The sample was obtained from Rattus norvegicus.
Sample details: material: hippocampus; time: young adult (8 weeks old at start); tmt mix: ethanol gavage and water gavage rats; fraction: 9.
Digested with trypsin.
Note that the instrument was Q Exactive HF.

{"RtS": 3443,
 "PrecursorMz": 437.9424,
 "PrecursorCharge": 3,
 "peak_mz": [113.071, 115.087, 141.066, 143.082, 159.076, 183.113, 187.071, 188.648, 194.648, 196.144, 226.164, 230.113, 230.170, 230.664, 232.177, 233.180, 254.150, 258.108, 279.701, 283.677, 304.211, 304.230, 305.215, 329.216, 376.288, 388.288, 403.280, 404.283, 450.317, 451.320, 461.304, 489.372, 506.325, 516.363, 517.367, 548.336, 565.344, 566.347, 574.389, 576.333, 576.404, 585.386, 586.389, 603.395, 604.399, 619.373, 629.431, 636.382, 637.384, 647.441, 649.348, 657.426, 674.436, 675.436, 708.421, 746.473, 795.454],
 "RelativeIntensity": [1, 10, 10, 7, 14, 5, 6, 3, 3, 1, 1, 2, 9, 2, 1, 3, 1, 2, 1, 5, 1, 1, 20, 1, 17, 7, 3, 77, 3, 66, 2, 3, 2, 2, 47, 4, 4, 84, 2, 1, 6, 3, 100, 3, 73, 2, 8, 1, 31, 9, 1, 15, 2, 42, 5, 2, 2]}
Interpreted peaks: internal-AA-CO 115.09; internal-SA-H2O 141.07; internal-AA 143.08; internal-SA 159.08; internal-AD 187.07; y1(2+) 226.16; internal-SAA 230.11; internal-AAD 258.11; y2(2+) 283.68; whole tag 305.22; a1 376.29; b1 404.28; y1 451.32; a2 489.37; b2 517.37; y2-H2O 548.34; y2 566.35; a3 576.40; b3-H2O 586.39; b3 604.40; y3-H2O 619.37; y3 637.38; a4 647.44; b4-H2O 657.43; b4 675.44; y4 708.42; b5 746.47; y5 795.45
Potential peptides:
1) [TMTpro]-VLSAADK[TMTpro] - very strong
Mods: a TMTpro tag on the N-terminus and a TMTpro tag on K7; Monoisotopic mass: 1310.8055 Da; Error: -0.1 ppm; Order taken from the database: none